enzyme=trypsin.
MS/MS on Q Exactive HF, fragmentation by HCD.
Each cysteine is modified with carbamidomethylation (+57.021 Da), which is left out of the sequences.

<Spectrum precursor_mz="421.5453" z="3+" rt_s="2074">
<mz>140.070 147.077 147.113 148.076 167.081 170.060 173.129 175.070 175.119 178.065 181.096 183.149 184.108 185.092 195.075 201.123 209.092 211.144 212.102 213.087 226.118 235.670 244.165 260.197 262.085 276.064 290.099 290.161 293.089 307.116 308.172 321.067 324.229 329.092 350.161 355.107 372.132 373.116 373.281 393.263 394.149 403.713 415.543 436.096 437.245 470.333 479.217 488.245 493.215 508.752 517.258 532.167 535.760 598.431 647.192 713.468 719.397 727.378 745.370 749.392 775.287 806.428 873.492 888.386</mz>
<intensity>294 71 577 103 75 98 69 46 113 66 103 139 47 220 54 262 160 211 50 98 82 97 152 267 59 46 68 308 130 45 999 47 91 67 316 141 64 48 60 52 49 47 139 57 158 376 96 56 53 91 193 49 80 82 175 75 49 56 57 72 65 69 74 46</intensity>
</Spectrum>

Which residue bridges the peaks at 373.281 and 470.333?
The distance between the peaks is 97.052, which fits the residue mass of proline (P), 97.053.

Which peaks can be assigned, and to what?
y1 (147.113) | b2-H2O (212.102) | b2-NH3 (213.087) | y4++ (235.670) | y2 (260.197) | int(PLL) (324.229) | b3-H2O (372.132) | b3-NH3 (373.116) | y3 (373.281) | precursor-H2O+++ (415.543) | int(CCD) (436.096) | y7++ (437.245) | y4 (470.333) | b8-H2O++ (493.215) | y8-NH3++ (508.752) | y8++ (517.258) | b4-H2O (532.167) | y5 (598.431) | b5-H2O (647.192) | y6 (713.468) | b6-H2O (775.287) | y7 (873.492)

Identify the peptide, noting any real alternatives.
#1 QTCCDKPLLK (99%)